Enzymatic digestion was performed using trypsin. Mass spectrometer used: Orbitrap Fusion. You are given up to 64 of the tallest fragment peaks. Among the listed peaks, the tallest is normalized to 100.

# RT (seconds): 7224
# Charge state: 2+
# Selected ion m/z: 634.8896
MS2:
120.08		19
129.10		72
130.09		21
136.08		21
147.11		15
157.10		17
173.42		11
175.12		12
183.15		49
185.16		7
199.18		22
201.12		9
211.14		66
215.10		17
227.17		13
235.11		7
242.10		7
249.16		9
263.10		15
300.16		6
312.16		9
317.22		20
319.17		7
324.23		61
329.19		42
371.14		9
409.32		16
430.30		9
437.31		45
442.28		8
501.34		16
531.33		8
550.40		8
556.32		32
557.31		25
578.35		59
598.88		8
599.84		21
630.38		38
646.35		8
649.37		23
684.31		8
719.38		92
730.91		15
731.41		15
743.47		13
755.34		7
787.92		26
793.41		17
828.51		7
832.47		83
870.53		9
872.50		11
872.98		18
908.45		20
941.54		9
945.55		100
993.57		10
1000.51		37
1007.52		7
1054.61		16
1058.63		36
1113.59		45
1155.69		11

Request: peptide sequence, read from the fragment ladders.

Precursor m/z 634.8896, charge 2+, neutral mass 1267.765 Da.

y ladder, read from the C-terminal end, beginning with water plus a proton (19.018):
y1 175.12: +156.10 = R
y3 329.19: +154.07 = maybe G + P; order not shown
y4 442.28: +113.09 = L/I
y5 556.32: +114.04 = N
y6 719.38: +163.06 = Y
y7 832.47: +113.09 = L/I
y8 945.55: +113.08 = L/I
y9 1058.63: +113.08 = L/I
y10 1155.69: +97.06 = P
Step from the final y ion to the whole peptide (MH+): 113.08 = L/I

From the N-terminus, the b series, with one proton (1.007) as its origin:
b2 211.14: +210.13 = maybe L/I + P; order not shown
b3 324.23: +113.09 = L/I
b4 437.31: +113.08 = L/I
b5 550.40: +113.09 = L/I

Combined: LPLLLYNL[154.07 Da]R. These steps give only the mass of each gap. L is written for L/I.

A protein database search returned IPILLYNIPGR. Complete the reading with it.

- PG: calculated 154.074, observed 154.07
Peptide mass: 1267.765 Da (calculated).

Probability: 0.99
Fragment assignments: 175.12 = y1, 329.19 = y3, 442.28 = y4, 556.32 = y5, 719.38 = y6, 832.47 = y7, 945.55 = y8, 1058.63 = y9, 1155.69 = y10, 578.35 = y10++, 211.14 = b2, 324.23 = b3, 437.31 = b4, 550.40 = b5, 183.15 = a2, 409.32 = a4, 199.18 = int. IL-CO, 227.17 = int. IL, 136.08 = immonium Y
Probable co-eluting peptide: FDVDFDLVSGR/2 at m/z 635.31, with 263.10 = b2, 319.17 = y3, 531.33 = y5, 646.35 = y6, 793.41 = y7, 908.45 = y8, 1007.52 = y9